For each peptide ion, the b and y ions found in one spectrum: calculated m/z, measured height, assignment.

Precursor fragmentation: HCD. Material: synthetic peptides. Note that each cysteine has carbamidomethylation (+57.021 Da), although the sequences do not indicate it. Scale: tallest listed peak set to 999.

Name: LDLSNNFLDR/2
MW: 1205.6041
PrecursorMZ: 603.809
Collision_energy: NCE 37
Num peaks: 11
175.119 599 y1
229.118 549 b2
290.146 180 y2
342.202 50 b3
403.230 210 y3
550.298 250 y4
664.341 250 y5
778.384 450 y6
865.416 999 y7
978.500 400 y8
1093.527 320 y9

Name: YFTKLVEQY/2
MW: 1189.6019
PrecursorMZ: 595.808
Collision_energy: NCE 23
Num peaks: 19
182.081 539 y1
310.140 250 y2
311.139 539 b2
412.187 80 b3
439.182 160 y3
440.742 40 y7²⁺
441.242 60 b7²⁺
505.271 340 b8²⁺
514.277 20 y8²⁺
538.251 30 y4
540.282 50 b4
651.335 50 y5
653.366 110 b5
752.434 440 b6
779.430 100 y6
880.477 999 y7
881.477 779 b7
1009.535 549 b8
1027.546 170 y8

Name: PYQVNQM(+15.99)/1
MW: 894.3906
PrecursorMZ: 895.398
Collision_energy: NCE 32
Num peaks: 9
166.053 60 y1
261.123 290 b2
294.112 130 y2
389.182 999 b3
408.155 140 y3
488.250 240 b4
507.223 60 y4
602.293 130 b5
730.352 70 b6

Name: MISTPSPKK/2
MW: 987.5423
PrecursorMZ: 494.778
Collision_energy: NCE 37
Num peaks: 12
147.113 90 y1
230.150 10 y4²⁺
245.132 240 b2
275.208 60 y2
278.676 20 y5²⁺
332.164 30 b3
372.261 629 y3
459.293 90 y4
556.345 599 y5
657.393 130 y6
744.425 999 y7
857.509 180 y8

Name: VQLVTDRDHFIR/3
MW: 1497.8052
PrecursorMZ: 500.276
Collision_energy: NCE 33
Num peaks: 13
175.119 150 y1
228.134 260 b2
288.203 20 y2
341.218 40 b3
422.233 160 y6²⁺
435.271 20 y3
479.746 30 y7²⁺
530.270 170 y8²⁺
572.330 200 y4
579.804 350 y9²⁺
636.346 999 y10²⁺
687.357 20 y5
700.376 330 y11²⁺

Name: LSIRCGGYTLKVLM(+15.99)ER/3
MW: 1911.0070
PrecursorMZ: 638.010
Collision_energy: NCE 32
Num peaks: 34
175.119 210 y1
201.123 110 b2
304.162 60 y2
332.178 20 y5²⁺
372.695 10 b7²⁺
396.226 290 y6²⁺
451.197 140 y3
452.768 100 y7²⁺
454.226 50 b8²⁺
470.309 40 b4
503.292 80 y8²⁺
504.750 190 b9²⁺
561.292 50 b10²⁺
564.281 539 y4
584.823 20 y9²⁺
625.340 60 b11²⁺
630.339 30 b5
663.349 999 y5
674.874 280 b12²⁺
687.361 20 b6
721.860 50 y12²⁺
731.416 50 b13²⁺
744.382 160 b7
791.444 509 y6
799.911 10 y13²⁺
856.453 30 y14²⁺
869.455 30 b15²⁺
899.969 70 y15²⁺
904.528 150 y7
907.445 270 b8
1005.576 30 y8
1008.493 420 b9
1121.577 559 b10
1249.672 40 b11

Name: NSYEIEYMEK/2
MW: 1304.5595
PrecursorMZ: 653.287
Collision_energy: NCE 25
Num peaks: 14
147.113 190 y1
202.082 519 b2
276.155 120 y2
365.146 360 b3
407.196 190 y3
494.188 190 b4
552.750 160 y8²⁺
570.259 270 y4
699.302 559 y5
812.386 759 y6
941.428 999 y7
1030.419 70 b8
1104.492 989 y8
1191.524 70 y9

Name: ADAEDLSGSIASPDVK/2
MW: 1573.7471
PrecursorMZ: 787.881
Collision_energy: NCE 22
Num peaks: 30
147.113 140 y1
187.071 90 b2
246.181 190 y2
258.108 220 b3
361.208 30 y3
387.151 230 b4
458.261 989 y4
502.178 350 b5
545.293 699 y5
594.809 10 y12²⁺
615.262 490 b6
616.330 579 y6
659.330 40 y13²⁺
694.849 80 y14²⁺
702.294 230 b7
729.414 210 y7
759.316 60 b8
816.446 190 y8
846.348 90 b9
873.468 699 y9
959.432 60 b10
960.500 999 y10
1030.469 120 b11
1073.584 200 y11
1117.501 110 b12
1188.611 260 y12
1317.653 60 y13
1329.580 20 b14
1388.690 10 y14
1428.649 30 b15

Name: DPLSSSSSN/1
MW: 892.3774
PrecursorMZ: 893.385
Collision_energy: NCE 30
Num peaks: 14
133.061 140 y1
213.087 350 b2
220.093 200 y2
307.125 170 y3
326.171 939 b3
394.157 90 y4
413.203 999 b4
481.189 160 y5
500.235 220 b5
568.221 270 y6
587.267 230 b6
674.299 140 b7
761.331 70 b8
778.358 100 y8